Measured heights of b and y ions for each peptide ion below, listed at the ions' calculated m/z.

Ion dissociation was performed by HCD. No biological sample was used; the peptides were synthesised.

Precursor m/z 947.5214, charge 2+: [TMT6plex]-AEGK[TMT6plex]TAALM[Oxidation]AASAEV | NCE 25
301.21,30 (b1)
405.20,20 (y4)
430.25,60 (b2)
476.24,10 (y5)
544.33,20 (b7^2)
547.27,20 (y6)
600.87,40 (b8^2)
674.39,120 (b9^2)
694.31,20 (y7)
709.91,190 (b10^2)
745.43,510 (b11^2)
788.94,400 (b12^2)
797.42,10 (y14^2)
807.39,20 (y8)
824.46,410 (b13^2)
844.53,20 (b4)
888.98,1000 (b14^2)
1016.61,30 (b6)
1087.65,40 (b7)
1200.74,60 (b8)
1347.77,20 (b9)
1418.81,10 (b10)
1464.79,20 (y13)
1489.84,10 (b11)

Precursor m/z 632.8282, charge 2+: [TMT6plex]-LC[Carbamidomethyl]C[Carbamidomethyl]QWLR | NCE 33
175.12,1000 (y1)
288.20,120 (y2)
343.25,290 (b1)
474.28,70 (y3)
503.28,190 (b2)
602.34,100 (y4)
663.32,160 (b3)
762.37,150 (y5)
791.37,690 (b4)
922.40,340 (y6)
977.45,400 (b5)
1090.54,220 (b6)

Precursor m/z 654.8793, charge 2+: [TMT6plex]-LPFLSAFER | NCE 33
175.12,270 (y1)
304.16,20 (y2)
343.25,1000 (b1)
440.31,20 (b2)
483.76,30 (y8^2)
522.27,10 (y4)
587.38,50 (b3)
609.30,50 (y5)
700.46,60 (b4)
722.38,40 (y6)
787.49,40 (b5)
858.53,80 (b6)
869.45,30 (y7)
966.50,830 (y8)
1005.60,40 (b7)
1134.64,60 (b8)

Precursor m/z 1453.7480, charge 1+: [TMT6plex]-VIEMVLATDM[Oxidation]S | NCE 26
329.24,60 (b1)
442.32,90 (b2)
571.37,160 (b3)
653.28,30 (y6)
702.41,300 (b4)
801.47,840 (b5)
914.56,1000 (b6)
985.60,910 (b7)
1086.64,420 (b8)
1201.67,590 (b9)
1348.71,160 (b10)

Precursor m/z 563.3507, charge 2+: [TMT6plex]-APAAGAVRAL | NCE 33
132.10,20 (y1)
203.14,40 (y2)
301.21,930 (b1)
359.24,10 (y3)
398.26,20 (b2)
413.25,60 (y9^2)
458.31,20 (y4)
462.28,430 (b8^2)
469.30,50 (b3)
497.80,110 (b9^2)
540.33,90 (b4)
586.37,60 (y6)
597.36,100 (b5)
657.40,50 (y7)
668.39,250 (b6)
728.44,40 (y8)
767.46,80 (b7)
825.49,1000 (y9)

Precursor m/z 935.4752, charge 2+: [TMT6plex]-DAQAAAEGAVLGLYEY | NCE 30
182.08,56 (y1)
311.12,139 (y2)
345.20,83 (b1)
416.23,56 (b2)
474.19,222 (y3)
544.29,111 (b3)
615.33,222 (b4)
686.37,472 (b5)
757.40,527 (b6)
886.45,361 (b7)
943.47,250 (b8)
1014.51,1000 (b9)
1113.57,944 (b10)
1226.66,555 (b11)
1283.68,389 (b12)
1396.76,278 (b13)

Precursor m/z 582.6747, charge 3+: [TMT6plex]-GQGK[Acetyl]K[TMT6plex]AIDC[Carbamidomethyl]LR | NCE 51
175.12,910 (y1)
287.19,340 (b1)
288.20,180 (y2)
415.25,200 (b2)
448.23,1000 (y3)
472.27,220 (b3)
500.32,270 (b5^2)
535.84,130 (b6^2)
563.26,140 (y4)
592.38,30 (b7^2)
642.38,290 (b4)
649.90,110 (b8^2)
676.34,50 (y5)
747.38,120 (y6)

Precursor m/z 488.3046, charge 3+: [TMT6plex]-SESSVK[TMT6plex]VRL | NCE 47
132.10,60 (y1)
288.20,160 (y2)
317.20,290 (b1)
387.27,150 (y3)
422.30,50 (y5^2)
446.24,750 (b2)
509.33,100 (y7^2)
533.28,580 (b3)
538.82,760 (b6^2)
573.86,60 (y8^2)
620.31,1000 (b4)
719.38,320 (b5)

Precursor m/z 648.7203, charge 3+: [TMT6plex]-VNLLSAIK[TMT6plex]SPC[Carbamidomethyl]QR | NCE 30
175.12,438 (y1)
329.24,375 (b1)
443.28,188 (b2)
502.78,156 (y6^2)
556.37,281 (b3)
559.32,188 (y7^2)
560.26,219 (y4)
594.84,219 (y8^2)
638.36,312 (y9^2)
647.29,219 (y5)
669.45,219 (b4)
692.95,719 (b9^2)
694.90,281 (y10^2)
751.44,156 (y11^2)
756.48,125 (b5)
808.46,1000 (y12^2)
821.49,312 (b11^2)
827.52,219 (b6)
885.52,312 (b12^2)
940.60,125 (b7)
1004.55,125 (y6)

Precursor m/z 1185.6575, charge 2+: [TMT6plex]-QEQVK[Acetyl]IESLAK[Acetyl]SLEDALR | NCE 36
175.12,410 (y1)
288.20,50 (y2)
358.23,480 (b1)
359.24,1000 (y3)
474.27,280 (y4)
487.27,630 (b2)
603.31,40 (y5)
615.33,880 (b3)
714.40,510 (b4)
716.39,70 (y6)
803.43,180 (y7)
884.50,650 (b5)
973.53,100 (y8)
997.59,270 (b6)
1044.57,170 (y9)
1126.63,200 (b7)
1157.65,90 (y10)
1213.66,120 (b8)
1244.68,230 (y11)
1326.75,30 (b9)
1373.73,220 (y12)
1397.78,90 (b10)
1486.81,160 (y13)
1656.92,120 (y14)
1755.99,40 (y15)